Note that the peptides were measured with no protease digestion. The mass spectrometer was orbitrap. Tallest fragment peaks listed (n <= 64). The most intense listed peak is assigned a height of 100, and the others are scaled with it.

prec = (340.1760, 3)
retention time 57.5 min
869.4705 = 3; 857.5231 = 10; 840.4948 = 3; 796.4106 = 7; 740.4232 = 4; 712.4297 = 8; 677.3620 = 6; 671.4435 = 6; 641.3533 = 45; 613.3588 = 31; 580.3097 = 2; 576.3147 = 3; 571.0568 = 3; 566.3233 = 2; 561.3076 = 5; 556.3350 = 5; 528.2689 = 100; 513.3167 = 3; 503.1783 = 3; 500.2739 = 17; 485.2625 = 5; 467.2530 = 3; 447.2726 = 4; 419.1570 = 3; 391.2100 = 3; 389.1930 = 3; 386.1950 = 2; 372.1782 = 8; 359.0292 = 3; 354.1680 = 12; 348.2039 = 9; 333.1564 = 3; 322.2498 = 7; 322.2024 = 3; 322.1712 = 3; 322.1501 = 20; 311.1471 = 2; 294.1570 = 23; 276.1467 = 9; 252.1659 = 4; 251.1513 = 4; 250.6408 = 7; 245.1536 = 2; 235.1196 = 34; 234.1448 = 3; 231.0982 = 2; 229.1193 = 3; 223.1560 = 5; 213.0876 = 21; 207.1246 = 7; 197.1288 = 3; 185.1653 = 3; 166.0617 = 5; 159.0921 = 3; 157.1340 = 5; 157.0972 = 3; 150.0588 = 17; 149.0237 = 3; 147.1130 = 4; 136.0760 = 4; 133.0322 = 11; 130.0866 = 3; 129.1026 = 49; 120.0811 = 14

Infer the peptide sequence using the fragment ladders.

A neutral mass of 1017.506 Da follows from the precursor at m/z 340.1760 with charge 3+.

b ladder, read from the N-terminal end, beginning with a proton (1.007):
b? 157.0972: +156.0899 = possibly R, or G + V (order not shown)
b? 294.1570: +137.0598 = H
b? 391.2100: +97.0530 = P
b? 528.2689: +137.0589 = H
b? 641.3533: +113.0844 = L/I
b? 740.4232: +99.0699 = V
b? 869.4705: +129.0473 = E
Beyond the last b ion, up to the whole peptide (MH+, less water): 131.03 = M

Sequence with mass gaps: [gap 156.0899]HPHLVEM. Read L as L or I.

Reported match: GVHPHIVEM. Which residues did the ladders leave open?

The gap of 156.0899 is GV, calculated 156.090.
Whole peptide: calculated 1017.507 Da, measured 1017.506.

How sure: confident
Identified fragments:
129.1026 → a2
150.0588 → y1
157.0972 → b2
207.1246 → internal-HP-CO
223.1560 → internal-HI-CO
229.1193 → internal-VE
235.1196 → internal-HP
251.1513 → internal-HI
276.1467 → b3-H2O
294.1570 → b3
348.2039 → internal-PHI
372.1782 → internal-HPH
391.2100 → b4
447.2726 → internal-PHIV
485.2625 → internal-HPHI
500.2739 → a5
528.2689 → b5
576.3147 → internal-PHIVE
613.3588 → a6
641.3533 → b6
712.4297 → a7
740.4232 → b7
869.4705 → b8